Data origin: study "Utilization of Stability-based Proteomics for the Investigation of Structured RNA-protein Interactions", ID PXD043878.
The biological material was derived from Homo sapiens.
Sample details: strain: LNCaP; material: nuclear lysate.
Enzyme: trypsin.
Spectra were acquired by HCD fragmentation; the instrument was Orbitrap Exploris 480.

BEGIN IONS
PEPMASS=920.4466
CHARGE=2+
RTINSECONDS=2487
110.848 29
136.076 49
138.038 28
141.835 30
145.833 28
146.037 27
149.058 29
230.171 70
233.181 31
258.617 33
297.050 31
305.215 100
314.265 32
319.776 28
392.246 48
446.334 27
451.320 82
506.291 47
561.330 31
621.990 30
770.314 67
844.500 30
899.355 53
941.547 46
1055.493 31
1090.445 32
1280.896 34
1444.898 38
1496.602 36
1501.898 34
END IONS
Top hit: [TMTpro]-SNC[Methylthio]DEPMYVK[TMTpro] [99%]
PTMs: a TMTpro tag on the N-terminus, methylthio (MMTS) blocking on C3 and a TMTpro tag on K10; Formula: C66[13C]14H128N14[15N]4O24S3; Calculated monoisotopic mass: 1838.8862 Da; Share of listed intensity explained: 43%; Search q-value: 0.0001; Source protein: Small ribosomal subunit protein eS12 (RPS12, P25398); Location: 54-63; Measured neutral mass: 1838.879 Da; Order taken from the database: C3-D4, M7-V9
Interpreted peaks: 451.320: y1+ | 844.500: y4+ | 941.547: y5+ | 392.246: b1+ | 506.291: b2+ | 770.314: b4+ | 899.355: b5+ | 136.076: Y immonium | 305.215: tag ion